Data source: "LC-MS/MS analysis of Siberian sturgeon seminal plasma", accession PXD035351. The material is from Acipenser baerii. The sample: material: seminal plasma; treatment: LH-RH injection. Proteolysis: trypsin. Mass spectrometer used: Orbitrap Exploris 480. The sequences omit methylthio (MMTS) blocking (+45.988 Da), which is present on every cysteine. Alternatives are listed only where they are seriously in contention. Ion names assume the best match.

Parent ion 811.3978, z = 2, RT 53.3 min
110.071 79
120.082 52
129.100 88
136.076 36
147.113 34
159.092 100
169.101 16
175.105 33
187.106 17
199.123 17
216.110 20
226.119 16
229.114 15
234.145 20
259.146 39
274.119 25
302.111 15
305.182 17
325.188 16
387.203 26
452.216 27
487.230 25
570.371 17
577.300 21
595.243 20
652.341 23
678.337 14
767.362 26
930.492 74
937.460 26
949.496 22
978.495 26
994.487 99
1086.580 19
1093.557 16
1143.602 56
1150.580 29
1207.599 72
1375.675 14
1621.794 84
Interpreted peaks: 159.092 (imm. W), 994.487 (y10), 1621.794 (parent), 930.492 (y10-CH4SO), 1207.599 (y13), 1143.602 (y13-CH4SO), 147.113 (y1), 1150.580 (y12), 452.216 (y4), 767.362 (y7), 937.460 (y9), 387.203 (a3), 234.145 (y2), 1086.580 (y12-CH4SO), 305.182 (y3), 1093.557 (y11), 1375.675 (y14-H2O)
Peptide call: IN(+0.98)WGGVGGIDSIM(+15.99)ASK - 95%
Elemental formula: C70H112N18O24S
Calculated mass: 1620.7818 Da
Mass error: -0.4 ppm
Backbone bonds with an ion: 10 of 15
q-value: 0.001
Stretches of unproven order: I1-W3, G8-I9, D10-I12